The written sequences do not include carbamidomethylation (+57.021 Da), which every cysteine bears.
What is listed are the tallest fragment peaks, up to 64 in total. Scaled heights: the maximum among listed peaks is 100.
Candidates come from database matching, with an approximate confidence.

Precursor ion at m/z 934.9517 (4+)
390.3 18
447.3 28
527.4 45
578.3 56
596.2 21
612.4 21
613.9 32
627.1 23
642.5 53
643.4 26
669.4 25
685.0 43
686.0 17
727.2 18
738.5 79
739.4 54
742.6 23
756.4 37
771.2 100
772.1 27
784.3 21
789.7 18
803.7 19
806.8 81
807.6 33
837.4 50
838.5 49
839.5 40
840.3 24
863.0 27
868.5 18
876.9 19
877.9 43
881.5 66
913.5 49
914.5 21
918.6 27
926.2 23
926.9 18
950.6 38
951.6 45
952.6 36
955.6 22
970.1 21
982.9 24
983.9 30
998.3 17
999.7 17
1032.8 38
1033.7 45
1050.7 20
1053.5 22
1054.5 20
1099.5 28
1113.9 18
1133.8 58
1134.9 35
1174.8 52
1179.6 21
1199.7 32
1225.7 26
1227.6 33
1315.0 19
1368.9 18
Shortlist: {"TDPDNVSTPAKVDMPETLTLAGDFPAPTQEQWHK": "90%"}
Modifications: none
Chemical formula: C164H250N42O56S
Monoisotopic mass: 3735.7727 Da
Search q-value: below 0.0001
Measured neutral mass: 3735.778 Da
Residues the ladder does not order: T1-V6, S7-V12, D13-M14, P15-L18, L20-A21, F24-A26, P27-Q29, E30-K34
Marked peaks:
y8++: 527.4
y11++: 685.0
y5: 727.2
y12++: 742.6
y20+++: 756.4
y15++: 863.0
y16++: 913.5
y17++ or y26+++: 970.1
y28+++: 1032.8
y8: 1053.5
b21++: 1099.5
y20++: 1133.8
b12: 1225.7
y11: 1368.9

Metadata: Taxon: Cutibacterium granulosum DSM 20700. The digestion used trypsin. Spectra were acquired by CID fragmentation; the instrument was Orbitrap Fusion Lumos. The fragment scans are low resolution (about ±0.5 m/z).